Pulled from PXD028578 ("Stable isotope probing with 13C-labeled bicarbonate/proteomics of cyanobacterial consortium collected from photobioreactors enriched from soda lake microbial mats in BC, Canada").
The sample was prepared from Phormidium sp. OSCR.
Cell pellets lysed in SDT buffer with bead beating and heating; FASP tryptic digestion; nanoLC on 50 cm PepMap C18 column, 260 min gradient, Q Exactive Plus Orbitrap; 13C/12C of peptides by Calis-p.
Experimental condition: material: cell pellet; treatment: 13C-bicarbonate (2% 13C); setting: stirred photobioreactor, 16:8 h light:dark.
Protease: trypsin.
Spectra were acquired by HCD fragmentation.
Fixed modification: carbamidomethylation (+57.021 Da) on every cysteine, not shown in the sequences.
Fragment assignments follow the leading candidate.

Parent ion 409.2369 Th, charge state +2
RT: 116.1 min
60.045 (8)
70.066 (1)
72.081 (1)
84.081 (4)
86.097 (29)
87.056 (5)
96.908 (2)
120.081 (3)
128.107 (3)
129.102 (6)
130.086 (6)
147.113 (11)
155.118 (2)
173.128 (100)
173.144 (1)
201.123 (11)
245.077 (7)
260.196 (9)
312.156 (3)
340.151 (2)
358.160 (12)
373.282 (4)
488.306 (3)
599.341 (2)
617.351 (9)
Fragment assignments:
147.11 → y1 +K
260.20 → y2 +I
373.28 → y3 +I
488.31 → y4 +D
617.35 → y5 +E
201.12 → b2 +SL
129.10 → y1-H2O
130.09 → y1-NH3
599.34 → y5-H2O
312.16 → b3-H2O
60.05 → a1
173.13 → a2
245.08 → internal ED
340.15 → internal LED-H2O
358.16 → internal LED
84.08 → immonium K-NH3
86.10 → immonium L/I
Rank 1: SLEDIIK, 95%
Modifications: none | Calculated monoisotopic mass: 816.4593 Da | Precursor error: -0.0 ppm | Explained intensity: 92% | Cleavages seen: 5 of 6 | Neutral mass: 816.459 Da